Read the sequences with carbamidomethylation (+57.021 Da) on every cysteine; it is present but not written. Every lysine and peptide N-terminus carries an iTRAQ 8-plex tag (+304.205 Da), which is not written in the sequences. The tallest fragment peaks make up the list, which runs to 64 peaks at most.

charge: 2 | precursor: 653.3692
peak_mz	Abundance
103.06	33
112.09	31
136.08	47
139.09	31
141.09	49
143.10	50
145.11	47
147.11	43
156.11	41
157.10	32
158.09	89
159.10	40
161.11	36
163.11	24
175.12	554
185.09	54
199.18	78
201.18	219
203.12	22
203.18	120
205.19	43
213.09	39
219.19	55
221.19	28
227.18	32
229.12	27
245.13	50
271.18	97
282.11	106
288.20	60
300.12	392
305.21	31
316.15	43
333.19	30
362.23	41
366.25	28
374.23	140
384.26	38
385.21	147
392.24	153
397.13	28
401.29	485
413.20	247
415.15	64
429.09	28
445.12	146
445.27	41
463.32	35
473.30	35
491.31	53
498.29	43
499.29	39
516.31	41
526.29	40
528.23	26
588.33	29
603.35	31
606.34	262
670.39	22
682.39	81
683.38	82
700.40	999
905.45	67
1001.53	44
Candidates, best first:
1) SVDPSDLIR	99%
Mods: only the fixed ones; Error: -0.3 ppm; Matched intensity: 72%; Bond coverage: 8 of 8; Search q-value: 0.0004; Measured neutral mass: 1304.724 Da; Residues whose order the peaks leave open: none
Labelled peaks:
175.12 → y1+
288.20 → y2+
401.29 → y3+
516.31 → y4+
603.35 → y5+
700.40 → y6+
392.24 → b1+
491.31 → b2+
606.34 → b3+
905.45 → b6+
158.09 → y1-NH3+
271.18 → y2-NH3+
384.26 → y3-NH3+
499.29 → y4-NH3+
682.39 → y6-H2O+
683.38 → y6-NH3+
473.30 → b2-H2O+
588.33 → b3-H2O+
463.32 → a2+
157.10 → int. PS-CO
185.09 → int. PS
199.18 → int. LI-CO
213.09 → int. DP
227.18 → int. LI
229.12 → int. DL
282.11 → int. DPS-H2O
300.12 → int. DPS
316.15 → int. SDL
413.20 → int. PSDL
415.15 → int. DPSD
526.29 → int. PSDLI
112.09 → immonium R-NH3
305.21 → tag ion

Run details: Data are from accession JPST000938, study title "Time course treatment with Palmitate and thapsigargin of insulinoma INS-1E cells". The sample was taken from Rattus rattus. Conditions of this sample: material: INS-1E insulinoma cells; strain: INS-1E. Protein cleavage by trypsin. Acquisition: HCD on LTQ Orbitrap Velos.